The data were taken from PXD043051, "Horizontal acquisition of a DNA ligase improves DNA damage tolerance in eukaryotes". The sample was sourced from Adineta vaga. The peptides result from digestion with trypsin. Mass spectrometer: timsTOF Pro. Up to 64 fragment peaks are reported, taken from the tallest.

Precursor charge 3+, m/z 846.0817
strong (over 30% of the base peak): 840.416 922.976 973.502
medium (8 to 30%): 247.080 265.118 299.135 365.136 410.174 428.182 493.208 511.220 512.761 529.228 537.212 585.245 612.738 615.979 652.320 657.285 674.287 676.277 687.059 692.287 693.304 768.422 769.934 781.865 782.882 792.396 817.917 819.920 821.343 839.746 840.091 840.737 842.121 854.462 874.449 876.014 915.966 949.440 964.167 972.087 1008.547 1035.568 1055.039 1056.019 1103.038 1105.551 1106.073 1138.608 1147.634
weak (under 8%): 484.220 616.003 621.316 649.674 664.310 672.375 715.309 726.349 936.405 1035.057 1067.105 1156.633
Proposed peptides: {"YYTYTPLALFC(cam)PDFLRPDGAR": "90%"}
PTMs: carbamidomethylation on C11; Elemental formula: C119H170N28O32S; Theoretical neutral mass: 2535.2257 Da; Matched intensity: 44%; Observed mass: 2535.223 Da
Fragment assignments: 652.320 y11^2, 817.917 y14^2, 874.449 y15^2, 922.976 y16^2, 973.502 y17^2, 1055.039 y18^2, 1105.551 y19^2, 428.182 b3, 692.287 b5, 410.174 b3-18, 674.287 b5-18, 299.135 a2, 840.091 prec-18^3, 840.416 prec-17^3, 265.118 internal YT, 529.228 internal YTYT